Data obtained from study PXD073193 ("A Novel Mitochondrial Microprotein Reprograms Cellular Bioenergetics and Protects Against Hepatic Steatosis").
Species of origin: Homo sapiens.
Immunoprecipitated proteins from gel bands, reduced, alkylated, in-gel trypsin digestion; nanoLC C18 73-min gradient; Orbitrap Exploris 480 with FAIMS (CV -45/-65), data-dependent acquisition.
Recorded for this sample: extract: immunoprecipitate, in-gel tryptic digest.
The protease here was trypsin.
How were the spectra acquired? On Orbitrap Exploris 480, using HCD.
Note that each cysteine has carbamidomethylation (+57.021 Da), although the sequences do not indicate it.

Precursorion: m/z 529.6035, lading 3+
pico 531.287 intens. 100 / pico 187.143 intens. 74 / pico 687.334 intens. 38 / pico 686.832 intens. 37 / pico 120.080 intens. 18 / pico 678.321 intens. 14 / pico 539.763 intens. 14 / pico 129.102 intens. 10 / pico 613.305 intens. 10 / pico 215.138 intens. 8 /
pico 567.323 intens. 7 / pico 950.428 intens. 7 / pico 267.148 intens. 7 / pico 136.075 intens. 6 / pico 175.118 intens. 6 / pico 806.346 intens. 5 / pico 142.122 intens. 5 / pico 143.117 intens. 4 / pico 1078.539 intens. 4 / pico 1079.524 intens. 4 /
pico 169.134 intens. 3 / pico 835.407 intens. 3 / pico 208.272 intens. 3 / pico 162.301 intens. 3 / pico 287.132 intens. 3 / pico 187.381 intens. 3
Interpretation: TIFFKDD[Dehydrated]GNYKTR (prob. 0.70) or TIFFKD[Dehydrated]DGNYKTR (prob. 0.15)
Protein match: Green fluorescent protein (GFP, P42212) | Location: 97-109 | Measured neutral mass: 1585.789 Da
Matched peaks under the best match: immonium F at 120.080 | immonium Y at 136.075 | y1 at 175.118 | a2 at 187.143 | b2 at 215.138 | y9 2+ at 539.763 | y4 at 567.323 | y10 2+ at 613.305 | y11-NH3 2+ at 678.321 | y11 2+ at 686.832 | y11 2+ isotope at 687.334 | y7 at 835.407 | y8 at 950.428